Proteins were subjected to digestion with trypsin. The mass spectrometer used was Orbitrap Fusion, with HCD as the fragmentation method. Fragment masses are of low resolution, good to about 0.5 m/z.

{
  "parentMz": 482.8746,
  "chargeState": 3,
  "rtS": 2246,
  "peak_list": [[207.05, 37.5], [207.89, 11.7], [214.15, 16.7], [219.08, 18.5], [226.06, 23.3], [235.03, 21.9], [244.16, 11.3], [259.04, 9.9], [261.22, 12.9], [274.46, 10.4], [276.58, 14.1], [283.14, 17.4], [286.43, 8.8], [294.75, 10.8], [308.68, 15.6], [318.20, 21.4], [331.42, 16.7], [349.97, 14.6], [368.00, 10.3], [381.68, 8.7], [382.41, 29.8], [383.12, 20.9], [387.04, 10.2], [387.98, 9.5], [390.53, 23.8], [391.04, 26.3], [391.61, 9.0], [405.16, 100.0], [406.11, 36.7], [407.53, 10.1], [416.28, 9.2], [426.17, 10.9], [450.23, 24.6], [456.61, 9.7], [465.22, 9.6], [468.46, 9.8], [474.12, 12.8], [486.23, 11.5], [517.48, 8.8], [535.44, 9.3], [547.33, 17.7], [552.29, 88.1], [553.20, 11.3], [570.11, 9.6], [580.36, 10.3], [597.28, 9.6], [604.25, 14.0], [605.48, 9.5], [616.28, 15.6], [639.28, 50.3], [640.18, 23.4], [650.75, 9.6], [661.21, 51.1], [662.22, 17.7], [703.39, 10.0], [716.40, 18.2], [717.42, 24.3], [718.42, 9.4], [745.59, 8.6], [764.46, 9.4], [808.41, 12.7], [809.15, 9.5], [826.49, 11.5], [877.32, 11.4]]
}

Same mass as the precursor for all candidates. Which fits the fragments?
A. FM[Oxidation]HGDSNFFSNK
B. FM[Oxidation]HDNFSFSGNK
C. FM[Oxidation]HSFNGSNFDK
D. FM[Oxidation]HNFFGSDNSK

FM[Oxidation]HDNFSFSGNK, labeled B. Matches among the b and y ions: 4 for A, 14 for B, 4 for C and 2 for D.

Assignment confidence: very high, 99%
Labelled peaks: 244.16 y2-NH3 | 261.22 y2 | 318.20 y3 | 405.16 y4 | 406.11 y4+i | 552.29 y5 | 553.20 y5+i | 639.28 y6 | 640.18 y6+i | 650.75 b11(2+) or y11(2+) | 661.21 b5 | 662.22 b5+i | 877.32 b7-H2O